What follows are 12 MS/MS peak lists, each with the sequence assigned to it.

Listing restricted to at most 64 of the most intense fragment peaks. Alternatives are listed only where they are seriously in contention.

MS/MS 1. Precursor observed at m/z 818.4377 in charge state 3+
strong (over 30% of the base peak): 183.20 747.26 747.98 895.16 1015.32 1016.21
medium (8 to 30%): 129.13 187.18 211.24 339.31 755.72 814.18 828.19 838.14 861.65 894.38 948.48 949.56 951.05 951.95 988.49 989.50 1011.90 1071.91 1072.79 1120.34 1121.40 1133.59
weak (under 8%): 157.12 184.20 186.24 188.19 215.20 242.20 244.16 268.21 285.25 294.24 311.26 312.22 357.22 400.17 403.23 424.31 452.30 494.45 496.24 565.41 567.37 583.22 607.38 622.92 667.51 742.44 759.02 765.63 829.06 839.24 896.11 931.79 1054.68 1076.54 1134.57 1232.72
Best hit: DVPIGAIIC[+125.0477]ITVGKPEDIEAFK
Chance of being right: 90%
Other possibilities: n/a
Protein's organism: Homo sapiens
Observed mass: 2452.291 Da
Assigned peaks:
  1015.32 y18 2+
  747.26 y20 3+
  183.20 y3 2+
  894.38 y15 2+
  1120.34 y20 2+
  1071.91 y19 2+ or b20-H2O 2+
  948.48 y8
  187.18 a2
  951.05 y16 2+
  129.13 y1-H2O
  838.14 y14 2+
  949.56 y8 iso1
  1133.59 y10
  1134.57 y10 iso1
  215.20 b2
  312.22 b3
  607.38 y5
  1076.54 y9
  567.37 y10 2+
  494.45 y4
  667.51 y12 2+
  1232.72 y11

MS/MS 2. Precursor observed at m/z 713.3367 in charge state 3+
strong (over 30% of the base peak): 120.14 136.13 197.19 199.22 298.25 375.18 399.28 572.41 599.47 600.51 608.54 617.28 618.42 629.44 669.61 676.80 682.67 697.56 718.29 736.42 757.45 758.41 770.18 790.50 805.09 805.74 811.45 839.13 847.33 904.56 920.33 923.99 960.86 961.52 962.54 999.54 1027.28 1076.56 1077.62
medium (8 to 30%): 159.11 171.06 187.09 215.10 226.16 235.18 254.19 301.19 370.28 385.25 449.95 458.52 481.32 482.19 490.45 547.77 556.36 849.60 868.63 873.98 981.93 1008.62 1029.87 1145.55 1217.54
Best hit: KEDLISAFGTDDQTEIC[+125.0477]K
Chance of being right: 90%
Other possibilities: n/a
Protein's organism: Homo sapiens
Observed mass: 2136.988 Da
Assigned peaks:
  961.52 y7
  757.45 b7
  718.29 y5
  120.14 imm. F
  1076.56 y8
  599.47 b5
  904.56 b8
  962.54 y7 iso1
  1077.62 y8 iso1
  617.28 y4
  375.18 y2
  481.32 b9 2+ or y7 2+
  187.09 b3 2+
  1217.54 y10-NH3

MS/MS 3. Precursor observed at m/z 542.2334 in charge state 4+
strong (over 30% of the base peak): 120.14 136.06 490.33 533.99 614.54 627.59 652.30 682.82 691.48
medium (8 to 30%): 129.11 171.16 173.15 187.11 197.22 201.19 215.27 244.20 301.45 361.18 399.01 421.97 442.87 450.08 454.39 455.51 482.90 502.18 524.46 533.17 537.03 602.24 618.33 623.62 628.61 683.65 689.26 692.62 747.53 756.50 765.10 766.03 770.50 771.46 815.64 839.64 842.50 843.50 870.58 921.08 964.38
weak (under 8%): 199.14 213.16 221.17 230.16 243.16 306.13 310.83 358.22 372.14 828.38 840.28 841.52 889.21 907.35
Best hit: YGDGGSTFQSTTGHC[+125.0477]VHMR
Chance of being right: 90%
Other possibilities: n/a
Protein's organism: Homo sapiens
Observed mass: 2164.904 Da
Assigned peaks:
  627.59 y10 2+
  120.14 imm. F
  691.48 y11 2+
  136.06 imm. Y
  765.10 y12 2+
  537.03 b6
  602.24 b12 2+
  482.90 y7 2+
  770.50 y5
  450.08 b5
  815.64 y13 2+
  454.39 y6 2+
  964.38 y7
  221.17 b2
  306.13 y2
  907.35 y6

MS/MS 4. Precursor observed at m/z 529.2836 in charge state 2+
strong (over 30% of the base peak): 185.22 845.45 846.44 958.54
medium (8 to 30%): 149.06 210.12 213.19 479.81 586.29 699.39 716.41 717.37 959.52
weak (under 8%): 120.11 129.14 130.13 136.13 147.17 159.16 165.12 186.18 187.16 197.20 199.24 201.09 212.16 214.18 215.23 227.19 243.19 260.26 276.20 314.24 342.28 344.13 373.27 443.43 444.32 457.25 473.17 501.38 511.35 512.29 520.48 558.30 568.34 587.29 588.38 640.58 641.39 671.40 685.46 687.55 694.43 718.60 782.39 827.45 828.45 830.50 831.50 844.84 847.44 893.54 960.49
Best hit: VLEC[+125.0477]DIIK
Chance of being right: 90%
Other possibilities: n/a
Observed mass: 1056.553 Da
Assigned peaks:
  845.45 y6
  185.22 a2
  958.54 y7
  846.44 y6 iso1
  959.52 y7 iso1
  213.19 b2
  716.41 y5
  479.81 y7 2+
  717.37 y5 iso1
  699.39 y5-NH3
  827.45 y6-H2O
  260.26 y2
  129.14 y1-H2O
  147.17 y1
  373.27 y3
  342.28 b3
  243.19 y2-NH3
  893.54 b7-H2O
  685.46 b5
  314.24 a3

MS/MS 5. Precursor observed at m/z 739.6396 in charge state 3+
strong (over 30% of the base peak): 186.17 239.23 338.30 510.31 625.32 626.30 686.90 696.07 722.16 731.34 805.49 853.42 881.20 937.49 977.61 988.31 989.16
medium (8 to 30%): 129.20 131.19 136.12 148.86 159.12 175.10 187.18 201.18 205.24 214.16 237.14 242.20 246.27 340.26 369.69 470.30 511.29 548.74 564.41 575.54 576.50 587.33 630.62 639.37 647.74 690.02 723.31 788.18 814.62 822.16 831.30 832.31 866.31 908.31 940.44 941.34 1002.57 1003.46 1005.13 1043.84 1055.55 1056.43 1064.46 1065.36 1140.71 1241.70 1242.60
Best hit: NVPHEDIC[+125.0477]EDSDIDGDYR
Chance of being right: 90%
Other possibilities: n/a
Protein's organism: Homo sapiens
Observed mass: 2215.897 Da
Assigned peaks:
  625.32 y5
  731.34 b12-H2O 2+
  186.17 a2
  338.30 y2
  626.30 y5 iso1
  510.31 y4
  853.42 y7
  805.49 b7
  1002.57 y16 2+
  940.44 y8
  214.16 b2
  136.12 imm. Y
  941.34 y8 iso1
  1055.55 y9
  175.10 y1
  639.37 b10 2+
  1056.43 y9 iso1
  369.69 y6 2+

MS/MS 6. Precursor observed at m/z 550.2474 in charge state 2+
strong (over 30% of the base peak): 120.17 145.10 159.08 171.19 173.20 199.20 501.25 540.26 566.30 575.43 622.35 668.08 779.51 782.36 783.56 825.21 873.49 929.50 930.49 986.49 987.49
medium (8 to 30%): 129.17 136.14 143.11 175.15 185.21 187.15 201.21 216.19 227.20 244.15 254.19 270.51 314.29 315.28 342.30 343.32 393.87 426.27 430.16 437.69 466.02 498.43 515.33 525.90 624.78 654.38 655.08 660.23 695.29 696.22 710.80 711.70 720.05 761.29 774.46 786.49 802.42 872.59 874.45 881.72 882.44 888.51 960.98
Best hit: LGFSEYC[+125.0477]R
Chance of being right: 90%
Other possibilities: n/a
Protein's organism: Homo sapiens
Observed mass: 1098.480 Da
Assigned peaks:
  986.49 y7
  782.36 y5
  120.17 imm. F
  987.49 y7 iso1
  171.19 b2
  929.50 y6
  783.56 y5 iso1
  566.30 y3
  930.49 y6 iso1
  695.29 y4
  136.14 imm. Y
  175.15 y1
  143.11 a2

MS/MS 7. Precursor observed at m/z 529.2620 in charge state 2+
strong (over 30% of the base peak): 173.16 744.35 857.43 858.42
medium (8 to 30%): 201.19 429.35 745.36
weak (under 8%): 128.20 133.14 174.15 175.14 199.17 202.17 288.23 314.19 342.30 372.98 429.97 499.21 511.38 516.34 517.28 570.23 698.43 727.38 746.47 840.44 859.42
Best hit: SILC[+125.0477]C[+125.0477]LR
Chance of being right: 90%
Other possibilities: n/a
Protein's organism: Homo sapiens
Observed mass: 1056.509 Da
Assigned peaks:
  857.43 y5
  173.16 a2
  858.42 y5 iso1
  744.35 y4
  201.19 b2
  745.36 y4 iso1
  429.35 y5 2+
  516.34 y3
  314.19 b3
  175.14 y1
  517.28 y3 iso1
  288.23 y2

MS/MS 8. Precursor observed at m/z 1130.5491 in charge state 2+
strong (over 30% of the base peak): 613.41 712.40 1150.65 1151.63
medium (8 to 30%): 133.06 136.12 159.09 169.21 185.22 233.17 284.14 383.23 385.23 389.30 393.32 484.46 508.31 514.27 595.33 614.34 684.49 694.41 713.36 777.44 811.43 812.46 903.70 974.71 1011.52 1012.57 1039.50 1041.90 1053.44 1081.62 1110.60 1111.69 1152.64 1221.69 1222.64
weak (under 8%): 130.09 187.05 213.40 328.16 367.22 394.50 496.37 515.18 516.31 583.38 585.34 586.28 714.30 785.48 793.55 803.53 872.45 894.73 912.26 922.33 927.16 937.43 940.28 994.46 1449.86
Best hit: VPADTEVVC[+125.0477]APPTAYIDFAR
Chance of being right: 90%
Other possibilities: n/a
Protein's organism: Homo sapiens
Observed mass: 2259.084 Da
Assigned peaks:
  1150.65 y10
  1151.63 y10 iso1
  712.40 b7
  613.41 b6
  713.36 b7 iso1
  614.34 b6 iso1
  1110.60 b10
  1221.69 y11
  811.43 b8
  1011.52 a9
  1111.69 b10 iso1
  393.32 y3
  684.49 a7
  595.33 b6-H2O
  136.12 imm. Y
  1222.64 y11 iso1
  694.41 b7-H2O
  383.23 b4
  1039.50 b9
  484.46 b5
  169.21 a2
  508.31 y4
  1449.86 y12
  585.34 a6
  394.50 y3 iso1
  793.55 b8-H2O

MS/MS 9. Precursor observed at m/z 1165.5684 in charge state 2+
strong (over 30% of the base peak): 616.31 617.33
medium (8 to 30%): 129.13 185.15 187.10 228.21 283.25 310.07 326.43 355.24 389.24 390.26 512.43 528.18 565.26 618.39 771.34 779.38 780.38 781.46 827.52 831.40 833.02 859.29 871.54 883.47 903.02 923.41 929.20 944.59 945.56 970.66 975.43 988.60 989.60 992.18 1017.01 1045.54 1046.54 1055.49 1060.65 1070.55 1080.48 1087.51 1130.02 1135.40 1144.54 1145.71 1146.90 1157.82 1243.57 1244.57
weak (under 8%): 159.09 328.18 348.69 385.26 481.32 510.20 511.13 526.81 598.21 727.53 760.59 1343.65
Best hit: INNAC[+125.0477]FEAVVVTNTIPQEDK
Chance of being right: 90%
Other possibilities: n/a
Protein's organism: Homo sapiens
Observed mass: 2329.122 Da
Assigned peaks:
  616.31 y5
  617.33 y5 iso1
  1045.54 y9
  1144.54 y10
  1070.55 b9-NH3
  1145.71 y10 iso1
  944.59 y8
  1087.51 b9
  129.13 y1-H2O
  771.34 b6-NH3
  1046.54 y9 iso1
  228.21 b2
  945.56 y8 iso1
  1243.57 y11
  598.21 y5-H2O
  385.26 a4

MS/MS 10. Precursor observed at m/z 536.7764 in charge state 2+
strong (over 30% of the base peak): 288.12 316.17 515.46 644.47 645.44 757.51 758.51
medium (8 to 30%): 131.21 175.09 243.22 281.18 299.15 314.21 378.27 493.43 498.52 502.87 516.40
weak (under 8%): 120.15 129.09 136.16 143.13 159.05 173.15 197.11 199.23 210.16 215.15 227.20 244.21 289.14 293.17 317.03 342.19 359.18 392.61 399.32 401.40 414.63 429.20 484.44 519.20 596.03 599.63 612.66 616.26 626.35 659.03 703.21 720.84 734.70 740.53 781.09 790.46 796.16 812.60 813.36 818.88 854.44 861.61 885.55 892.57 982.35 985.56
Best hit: SC[+125.0477]IENILR
Chance of being right: 90%
Other possibilities: n/a
Protein's organism: Homo sapiens
Observed mass: 1071.538 Da
Assigned peaks:
  644.47 y5
  757.51 y6
  288.12 a2 or y2
  316.17 b2
  758.51 y6 iso1
  645.44 y5 iso1
  515.46 y4
  175.09 y1
  299.15 b2-NH3
  516.40 y4 iso1
  493.43 y7 2+
  626.35 y5-H2O
  429.20 b3
  740.53 y6-NH3
  985.56 y7
  401.40 y3

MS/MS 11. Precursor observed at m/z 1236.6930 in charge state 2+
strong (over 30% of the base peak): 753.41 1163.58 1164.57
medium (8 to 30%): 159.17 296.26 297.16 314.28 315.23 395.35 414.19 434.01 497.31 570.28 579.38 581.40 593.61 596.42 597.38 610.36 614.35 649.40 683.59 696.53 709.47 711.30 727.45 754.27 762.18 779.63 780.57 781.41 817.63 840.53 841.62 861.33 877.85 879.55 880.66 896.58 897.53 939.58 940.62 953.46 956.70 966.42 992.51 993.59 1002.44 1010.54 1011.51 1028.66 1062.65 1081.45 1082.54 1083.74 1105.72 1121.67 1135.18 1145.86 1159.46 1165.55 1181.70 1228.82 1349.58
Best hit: IVTVNSILGIISVPLSIGYC[+125.0477]ASK
Chance of being right: 90%
Other possibilities: n/a
Protein's organism: Homo sapiens
Observed mass: 2471.371 Da
Assigned peaks:
  1163.58 y10
  1164.57 y10 iso1
  753.41 y6
  953.46 y8
  709.47 b7-H2O
  897.53 b9
  879.55 b9-H2O
  596.42 b6-H2O
  727.45 b7
  1010.54 b10
  395.35 b4-H2O
  314.28 b3
  614.35 b6
  754.27 y6 iso1
  840.53 b8
  1349.58 y12
  296.26 b3-H2O
  1105.72 b11-H2O

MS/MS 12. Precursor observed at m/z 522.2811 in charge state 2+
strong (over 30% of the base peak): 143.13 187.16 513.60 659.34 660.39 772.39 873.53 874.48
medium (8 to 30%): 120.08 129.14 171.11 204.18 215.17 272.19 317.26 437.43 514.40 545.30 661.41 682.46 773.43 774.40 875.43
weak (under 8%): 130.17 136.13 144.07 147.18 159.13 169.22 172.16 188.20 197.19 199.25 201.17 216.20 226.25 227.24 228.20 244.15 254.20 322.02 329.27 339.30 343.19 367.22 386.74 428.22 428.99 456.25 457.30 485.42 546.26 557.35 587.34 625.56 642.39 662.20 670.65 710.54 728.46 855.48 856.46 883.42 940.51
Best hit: GLTLNC[+125.0477]LGK
Chance of being right: 90%
Other possibilities: n/a
Observed mass: 1042.548 Da
Assigned peaks:
  143.13 a2
  873.53 y7
  659.34 y5
  513.60 prec-H2O 2+
  874.48 y7 iso1
  772.39 y6
  660.39 y5 iso1
  187.16 y2-NH3
  171.11 b2
  773.43 y6 iso1
  272.19 b3
  204.18 y2
  545.30 y4
  129.14 y1-H2O
  437.43 y7 2+
  317.26 y3
  254.20 b3-H2O
  642.39 y5-NH3
  147.18 y1
  367.22 b4-H2O
  546.26 y4 iso1
  855.48 y7-H2O
  386.74 y6 2+
  244.15 a3

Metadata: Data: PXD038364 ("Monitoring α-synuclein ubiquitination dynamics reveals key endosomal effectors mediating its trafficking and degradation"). Origin (species): Homo sapiens. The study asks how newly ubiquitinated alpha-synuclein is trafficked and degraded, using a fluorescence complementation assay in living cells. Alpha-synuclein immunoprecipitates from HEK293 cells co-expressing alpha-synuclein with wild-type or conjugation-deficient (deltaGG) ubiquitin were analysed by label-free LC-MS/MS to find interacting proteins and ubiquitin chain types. Digestion of the proteins employed trypsin. Low-resolution MS/MS; allow 0.5 m/z on fragment masses.